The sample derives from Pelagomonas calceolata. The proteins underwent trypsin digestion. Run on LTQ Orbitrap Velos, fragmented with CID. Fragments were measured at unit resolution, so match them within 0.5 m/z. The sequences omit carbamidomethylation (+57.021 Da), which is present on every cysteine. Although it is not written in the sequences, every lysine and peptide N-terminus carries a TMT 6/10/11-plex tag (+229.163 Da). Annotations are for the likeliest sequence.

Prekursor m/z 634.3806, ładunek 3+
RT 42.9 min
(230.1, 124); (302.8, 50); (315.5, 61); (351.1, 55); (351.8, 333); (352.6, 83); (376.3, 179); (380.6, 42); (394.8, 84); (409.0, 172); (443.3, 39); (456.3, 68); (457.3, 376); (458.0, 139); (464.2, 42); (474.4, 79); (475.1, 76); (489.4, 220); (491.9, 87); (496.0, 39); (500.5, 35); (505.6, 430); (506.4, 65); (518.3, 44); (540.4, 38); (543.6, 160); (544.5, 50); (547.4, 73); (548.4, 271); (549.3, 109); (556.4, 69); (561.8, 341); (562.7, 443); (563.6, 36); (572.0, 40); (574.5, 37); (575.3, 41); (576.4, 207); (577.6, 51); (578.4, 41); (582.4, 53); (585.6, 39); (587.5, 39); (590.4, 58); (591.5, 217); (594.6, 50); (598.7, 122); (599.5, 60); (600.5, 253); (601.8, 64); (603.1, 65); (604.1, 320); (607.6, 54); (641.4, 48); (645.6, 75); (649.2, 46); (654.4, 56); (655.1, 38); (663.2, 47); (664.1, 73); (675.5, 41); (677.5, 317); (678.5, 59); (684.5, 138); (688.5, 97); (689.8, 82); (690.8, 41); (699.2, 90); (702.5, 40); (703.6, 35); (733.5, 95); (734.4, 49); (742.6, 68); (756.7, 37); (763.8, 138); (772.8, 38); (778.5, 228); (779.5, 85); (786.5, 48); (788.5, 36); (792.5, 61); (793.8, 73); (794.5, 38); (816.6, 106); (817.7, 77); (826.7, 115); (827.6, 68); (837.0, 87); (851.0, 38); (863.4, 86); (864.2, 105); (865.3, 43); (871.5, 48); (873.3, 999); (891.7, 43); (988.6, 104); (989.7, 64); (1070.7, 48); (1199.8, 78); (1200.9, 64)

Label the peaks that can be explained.
376.3  y1
576.4  y3
677.5  y4
778.5  y5
891.7  y6
988.6  y7
543.6  y8(2+)
572.0  y9(2+)
1199.8  y10
600.5  y10(2+)
587.5  b1
702.5  b2
351.8  b2(2+)
816.6  b4
409.0  b4(2+)
457.3  b5(2+)
562.7  b7(2+)
699.2  b10(2+)
763.8  b11(2+)
591.5  y10-H2O(2+)
684.5  b2-H2O
742.6  b3-NH3
604.1  b8-H2O(2+)
505.6  b6(2+) or y2
577.6  y3 M+1
678.5  y4 M+1
779.5  y5 M+1
989.7  y7 M+1
1200.9  y10 M+1

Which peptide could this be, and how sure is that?
KDGGPPLTTAEK [confident]

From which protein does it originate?
Myb-like domain-containing protein (PCAL00307_LOCUS5840, A0A7S4E4X3), residues 323 to 334; it is shared, with other genes numbering 1.

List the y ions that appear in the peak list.
y1, y3, y4, y5, y6, y7, y8, y9 and y10.